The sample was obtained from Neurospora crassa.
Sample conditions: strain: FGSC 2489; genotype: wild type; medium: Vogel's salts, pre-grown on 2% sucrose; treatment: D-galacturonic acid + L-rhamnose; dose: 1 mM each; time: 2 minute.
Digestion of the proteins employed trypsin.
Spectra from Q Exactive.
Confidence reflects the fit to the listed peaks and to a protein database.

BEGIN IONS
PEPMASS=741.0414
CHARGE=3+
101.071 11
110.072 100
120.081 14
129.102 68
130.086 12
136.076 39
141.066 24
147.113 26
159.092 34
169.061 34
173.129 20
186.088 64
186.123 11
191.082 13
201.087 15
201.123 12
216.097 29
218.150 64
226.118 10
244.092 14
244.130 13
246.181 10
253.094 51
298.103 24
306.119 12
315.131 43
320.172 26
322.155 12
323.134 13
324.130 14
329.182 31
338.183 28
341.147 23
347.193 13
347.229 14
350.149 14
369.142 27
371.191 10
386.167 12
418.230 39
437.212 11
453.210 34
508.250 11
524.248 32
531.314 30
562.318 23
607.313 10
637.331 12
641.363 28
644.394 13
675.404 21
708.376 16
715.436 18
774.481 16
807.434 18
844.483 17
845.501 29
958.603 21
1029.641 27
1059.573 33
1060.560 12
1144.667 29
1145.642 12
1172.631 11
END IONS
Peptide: ANEAYWADKISQEALLAE[+14.0157]GK
Chance of being right: 70%
Neutral mass: 2220.102 Da
Fragment assignments:
Imm-Q: 101.071
y1-H2O: 129.102
y1-NH3: 130.086
Imm-Y: 136.076
y1: 147.113
Imm-W: 159.092
b2-NH3: 169.061
b2: 186.088
y2-H2O: 186.123
b3-NH3: 298.103
b3: 315.131
y3-H2O: 329.182
y3: 347.193
b4-NH3: 369.142
b4: 386.167
y4: 418.230
y5: 531.314
y6: 644.394
y7: 715.436
y8: 844.483
y10: 1059.573